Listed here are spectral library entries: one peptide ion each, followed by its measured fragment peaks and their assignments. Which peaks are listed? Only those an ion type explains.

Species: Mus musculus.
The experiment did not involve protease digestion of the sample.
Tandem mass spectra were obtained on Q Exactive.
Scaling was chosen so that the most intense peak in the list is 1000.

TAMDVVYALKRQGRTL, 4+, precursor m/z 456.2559
104.053 (87) immonium M,
136.075 (121) immonium Y,
145.097 (265) a2,
155.081 (17) b2-H2O,
173.092 (100) b2,
175.089 (50) internal-AM-CO,
187.107 (54) internal-DV-CO,
203.084 (16) internal-AM,
215.102 (31) internal-DV,
215.138 (13) y2-H2O,
219.079 (28) internal-MD-CO,
247.074 (109) internal-MD,
263.138 (43) internal-VY,
318.111 (28) internal-AMD,
346.142 (48) internal-MDV,
419.157 (32) b4,
518.228 (25) b5,
574.326 (22) y5,
644.376 (13) y11-NH3++,
858.520 (27) y7,
971.608 (81) y8,
1025.625 (11) y9-NH3,
1042.643 (275) y9,
1188.685 (60) y10-NH3,
1205.706 (1000) y10,
1304.773 (666) y11,
1403.844 (421) y12,
1500.853 (18) y13-H2O,
1518.867 (796) y13,
1649.918 (85) y14
Match probability: 99%

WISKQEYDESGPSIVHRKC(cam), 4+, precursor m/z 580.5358
101.069 (50) immonium Q,
102.055 (96) immonium E,
110.072 (124) immonium H,
136.075 (362) immonium Y,
159.091 (438) immonium W,
245.075 (47) internal-DE,
272.175 (541) a2,
300.170 (81) b2,
344.192 (50) internal-SKQ,
463.243 (121) y3,
600.302 (349) y4,
626.327 (193) b5-NH3,
699.370 (440) y5,
755.368 (85) b6-NH3,
772.396 (63) b6,
812.460 (105) y6,
829.880 (66) y14-H2O++,
899.488 (75) y7,
996.535 (293) y8,
1033.456 (58) b8-NH3,
1053.553 (409) y9,
1140.597 (617) y10,
1269.635 (430) y11,
1384.660 (600) y12,
1547.722 (321) y13,
1676.764 (434) y14,
1787.797 (370) y15-NH3,
1804.823 (418) y15,
1932.928 (110) y16,
2019.954 (1000) y17,
2133.030 (640) y18
Match probability: 99%